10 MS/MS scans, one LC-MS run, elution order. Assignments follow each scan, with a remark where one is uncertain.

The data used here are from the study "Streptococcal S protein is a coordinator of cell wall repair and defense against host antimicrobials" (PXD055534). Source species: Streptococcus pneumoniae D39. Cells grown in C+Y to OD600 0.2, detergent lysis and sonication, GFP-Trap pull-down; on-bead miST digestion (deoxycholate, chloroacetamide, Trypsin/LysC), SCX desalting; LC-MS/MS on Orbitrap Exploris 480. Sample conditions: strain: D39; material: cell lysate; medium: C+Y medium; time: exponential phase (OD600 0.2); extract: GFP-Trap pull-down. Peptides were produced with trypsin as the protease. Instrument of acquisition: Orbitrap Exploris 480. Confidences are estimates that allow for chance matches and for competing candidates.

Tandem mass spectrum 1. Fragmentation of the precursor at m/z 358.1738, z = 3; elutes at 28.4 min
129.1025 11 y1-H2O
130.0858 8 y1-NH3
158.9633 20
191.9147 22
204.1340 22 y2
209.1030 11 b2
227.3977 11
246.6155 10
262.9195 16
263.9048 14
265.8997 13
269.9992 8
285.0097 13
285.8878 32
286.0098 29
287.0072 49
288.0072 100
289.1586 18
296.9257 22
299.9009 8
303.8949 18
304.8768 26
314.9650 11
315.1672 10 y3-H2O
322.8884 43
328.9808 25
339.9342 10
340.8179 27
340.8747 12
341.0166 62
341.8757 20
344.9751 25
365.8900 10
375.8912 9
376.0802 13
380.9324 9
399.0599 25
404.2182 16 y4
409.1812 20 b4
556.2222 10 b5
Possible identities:
* AHAEM(ox)IAEGK: medium
Observed mass: 1071.500 Da

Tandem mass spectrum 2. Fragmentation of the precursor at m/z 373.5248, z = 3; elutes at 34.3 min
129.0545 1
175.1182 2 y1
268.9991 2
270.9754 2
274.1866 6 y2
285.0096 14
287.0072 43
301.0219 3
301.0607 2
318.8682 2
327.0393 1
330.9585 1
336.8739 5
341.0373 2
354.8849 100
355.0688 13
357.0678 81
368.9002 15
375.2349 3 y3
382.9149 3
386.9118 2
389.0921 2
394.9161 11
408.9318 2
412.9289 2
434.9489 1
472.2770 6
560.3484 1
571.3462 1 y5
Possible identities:
* M(ox)DREPVTVR: medium
Observed mass: 1117.553 Da

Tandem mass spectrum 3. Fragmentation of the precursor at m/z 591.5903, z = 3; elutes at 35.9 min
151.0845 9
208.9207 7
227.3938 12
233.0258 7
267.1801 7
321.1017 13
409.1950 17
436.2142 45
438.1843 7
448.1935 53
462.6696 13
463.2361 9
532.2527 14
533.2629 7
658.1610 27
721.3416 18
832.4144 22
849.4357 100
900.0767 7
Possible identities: unassigned
Observed mass: 1771.749 Da

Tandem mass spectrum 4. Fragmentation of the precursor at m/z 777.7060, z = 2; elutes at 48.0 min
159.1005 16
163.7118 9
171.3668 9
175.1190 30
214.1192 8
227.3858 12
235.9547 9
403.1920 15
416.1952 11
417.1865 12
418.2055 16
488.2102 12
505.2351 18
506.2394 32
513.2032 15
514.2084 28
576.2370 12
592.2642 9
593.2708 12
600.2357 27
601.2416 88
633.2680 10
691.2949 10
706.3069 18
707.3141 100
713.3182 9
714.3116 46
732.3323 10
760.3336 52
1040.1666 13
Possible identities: no reliable match
Observed mass: 1553.397 Da

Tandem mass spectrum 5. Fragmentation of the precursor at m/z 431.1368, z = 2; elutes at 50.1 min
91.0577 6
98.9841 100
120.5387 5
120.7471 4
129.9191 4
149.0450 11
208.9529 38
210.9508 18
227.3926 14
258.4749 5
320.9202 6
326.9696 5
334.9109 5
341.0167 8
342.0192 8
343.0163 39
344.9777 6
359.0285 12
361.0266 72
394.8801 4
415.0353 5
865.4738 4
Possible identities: not identified
Observed mass: 860.259 Da

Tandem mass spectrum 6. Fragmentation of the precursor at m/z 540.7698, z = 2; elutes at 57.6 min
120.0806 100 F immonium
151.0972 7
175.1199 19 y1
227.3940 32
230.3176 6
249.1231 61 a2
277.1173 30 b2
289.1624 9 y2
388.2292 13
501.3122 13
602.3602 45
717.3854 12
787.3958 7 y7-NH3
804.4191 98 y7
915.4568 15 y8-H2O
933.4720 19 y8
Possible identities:
* FELSSDLNR: medium
Observed mass: 1079.525 Da

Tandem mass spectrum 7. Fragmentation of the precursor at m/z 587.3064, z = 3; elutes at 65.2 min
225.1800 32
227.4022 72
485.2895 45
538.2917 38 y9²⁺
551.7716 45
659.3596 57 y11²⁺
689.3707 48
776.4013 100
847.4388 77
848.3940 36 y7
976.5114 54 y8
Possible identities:
* EAELELVKEEAKESR: fairly high
Chemical formula: C74H126N20O29; Observed mass: 1758.897 Da

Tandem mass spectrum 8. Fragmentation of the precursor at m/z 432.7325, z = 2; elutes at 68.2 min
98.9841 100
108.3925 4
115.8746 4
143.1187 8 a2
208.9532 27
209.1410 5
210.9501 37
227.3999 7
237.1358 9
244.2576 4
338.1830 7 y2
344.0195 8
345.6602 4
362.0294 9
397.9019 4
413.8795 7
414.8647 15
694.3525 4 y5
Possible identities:
* GLQLDYR: very low
* GIQLDYR: very low
Leucine and isoleucine cannot be told apart here.
Observed mass: 863.450 Da

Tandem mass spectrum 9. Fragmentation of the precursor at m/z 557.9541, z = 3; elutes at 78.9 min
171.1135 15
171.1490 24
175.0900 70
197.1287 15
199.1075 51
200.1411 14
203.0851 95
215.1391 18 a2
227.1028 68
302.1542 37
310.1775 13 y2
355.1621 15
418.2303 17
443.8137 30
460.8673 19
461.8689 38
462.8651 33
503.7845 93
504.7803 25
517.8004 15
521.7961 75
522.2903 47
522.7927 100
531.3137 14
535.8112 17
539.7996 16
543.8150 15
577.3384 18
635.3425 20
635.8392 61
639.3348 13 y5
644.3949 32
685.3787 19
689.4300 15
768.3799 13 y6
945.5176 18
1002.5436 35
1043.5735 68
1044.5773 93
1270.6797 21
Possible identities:
* ELIKEYQEDLTYK: medium
Observed mass: 1670.840 Da
Probably mixed in: LGSDVLIAEAK (2+, m/z 558.32): b2 171.1135, y4 418.2303, y5 531.3137, y6 644.3949, y10 1002.5436

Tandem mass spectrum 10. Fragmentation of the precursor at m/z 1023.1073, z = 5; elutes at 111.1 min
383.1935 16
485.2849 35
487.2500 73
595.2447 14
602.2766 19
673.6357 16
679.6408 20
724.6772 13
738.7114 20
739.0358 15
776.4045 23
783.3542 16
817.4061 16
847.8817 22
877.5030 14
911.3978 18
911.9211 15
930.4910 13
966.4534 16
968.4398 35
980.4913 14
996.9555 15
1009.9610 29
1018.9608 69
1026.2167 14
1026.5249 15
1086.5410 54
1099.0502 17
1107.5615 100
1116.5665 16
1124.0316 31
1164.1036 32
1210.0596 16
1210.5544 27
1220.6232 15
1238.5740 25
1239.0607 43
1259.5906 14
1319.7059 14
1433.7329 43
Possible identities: unidentified
Observed mass: 5110.500 Da